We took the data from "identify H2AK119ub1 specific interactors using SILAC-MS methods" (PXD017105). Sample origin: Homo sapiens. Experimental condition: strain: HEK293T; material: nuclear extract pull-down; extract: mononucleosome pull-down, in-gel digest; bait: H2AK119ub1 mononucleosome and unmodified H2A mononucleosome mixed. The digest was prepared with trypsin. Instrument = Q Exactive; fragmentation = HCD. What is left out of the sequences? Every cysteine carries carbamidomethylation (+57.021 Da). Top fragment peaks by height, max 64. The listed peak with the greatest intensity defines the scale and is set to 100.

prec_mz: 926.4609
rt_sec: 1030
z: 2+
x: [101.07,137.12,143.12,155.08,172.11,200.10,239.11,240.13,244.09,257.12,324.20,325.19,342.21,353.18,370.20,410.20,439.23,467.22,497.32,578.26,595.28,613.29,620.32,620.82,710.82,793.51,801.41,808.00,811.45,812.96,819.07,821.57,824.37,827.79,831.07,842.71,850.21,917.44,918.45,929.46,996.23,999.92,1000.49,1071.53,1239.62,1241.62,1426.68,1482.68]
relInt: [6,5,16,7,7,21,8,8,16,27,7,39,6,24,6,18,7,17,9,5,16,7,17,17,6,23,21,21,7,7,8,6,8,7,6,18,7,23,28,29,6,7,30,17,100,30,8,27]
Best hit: QAGIGGEPAAAGAGCSPRPK, 90%
Calculated mass: 1850.9057 Da
Intensity explained: 63%
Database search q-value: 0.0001
Source protein: Male-specific lethal 1 homolog (MSL1, Q68DK7)
Position in protein: 111-130
Species: Homo sapiens
Observed mass: 1850.907 Da
Order not shown by the fragments: Q1-A2, G5-E7, P8-A9, G12-A13, G14-S16, P17-K20
Labelled peaks: y4 (497.32) | y7 (801.41) | y9 (929.46) | y10 (1000.49) | y11 (1071.53) | y13 (1239.62) | y13^2 (620.32) | y16 (1482.68) | b2 (200.10) | b3 (257.12) | b4 (370.20) | b7 (613.29) | b3-H2O (239.11) | b4-NH3 (353.18) | b5-NH3 (410.20) | b6-NH3 (467.22) | b7-H2O (595.28) | a1 (101.07) | a2 (172.11) | a4 (342.21) | precursor-H2O^2 (917.44) | int PAA (240.13) | int GGE (244.09) | int PAAAGA (439.23) | y13^2 iso1 (620.82)